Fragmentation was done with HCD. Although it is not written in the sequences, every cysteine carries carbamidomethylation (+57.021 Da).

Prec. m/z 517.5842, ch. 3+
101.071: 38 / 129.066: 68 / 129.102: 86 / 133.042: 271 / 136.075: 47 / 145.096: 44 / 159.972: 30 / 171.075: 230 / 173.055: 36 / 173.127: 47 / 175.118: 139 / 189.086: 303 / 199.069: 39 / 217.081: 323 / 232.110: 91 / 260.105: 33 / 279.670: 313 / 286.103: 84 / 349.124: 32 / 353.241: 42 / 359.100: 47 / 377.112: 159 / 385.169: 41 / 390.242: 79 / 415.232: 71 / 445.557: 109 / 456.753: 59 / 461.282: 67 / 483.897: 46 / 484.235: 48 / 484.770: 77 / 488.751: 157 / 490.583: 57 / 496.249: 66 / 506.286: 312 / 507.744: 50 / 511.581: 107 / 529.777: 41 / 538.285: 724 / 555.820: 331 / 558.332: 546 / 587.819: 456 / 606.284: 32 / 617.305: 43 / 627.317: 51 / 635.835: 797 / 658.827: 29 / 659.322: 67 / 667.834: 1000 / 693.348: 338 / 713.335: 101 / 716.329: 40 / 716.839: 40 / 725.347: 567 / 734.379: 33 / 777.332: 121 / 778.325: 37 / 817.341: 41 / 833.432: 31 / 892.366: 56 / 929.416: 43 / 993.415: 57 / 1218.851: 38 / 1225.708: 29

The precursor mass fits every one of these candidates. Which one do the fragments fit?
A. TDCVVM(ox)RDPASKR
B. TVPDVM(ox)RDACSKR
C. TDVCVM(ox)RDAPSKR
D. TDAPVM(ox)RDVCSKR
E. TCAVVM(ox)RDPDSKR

Option A: TDCVVM(ox)RDPASKR. b and y ions matched to peaks: 14 for A, 3 for B, 11 for C, 7 for D and 3 for E.

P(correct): 99%
Identified fragments: y(1) (175.118), y(3) (390.242), y(4) (461.282), y(5) (558.332), y(5)^2 (279.670), y(7)^2 (415.232), y(8)^2 (488.751), y(9)^2 (538.285), y(10)^2 (587.819), y(11)^2 (667.834), y(11)^3 (445.557), y(12)^2 (725.347), y(12)^3 (483.897), b(2) (217.081), b(3) (377.112), b(8) (993.415), y(8)-CH4SO^2 (456.753), y(9)-CH4SO^2 (506.286), y(9)-NH3^2 (529.777), y(10)-CH4SO^2 (555.820), y(11)-CH4SO^2 (635.835), y(11)-H2O^2 (658.827), y(11)-NH3^2 (659.322), y(12)-CH4SO^2 (693.348), y(12)-NH3^2 (716.839), b(2)-H2O (199.069), b(3)-H2O (359.100), b(8)-CH4SO (929.416), a(2) (189.086), precursor-CH4SO^3 (496.249), precursor-H2O^3 (511.581), CV-CO internal (232.110), CV internal (260.105), Imm-C(cam) (133.042), y(12)^3 iso1 (484.235)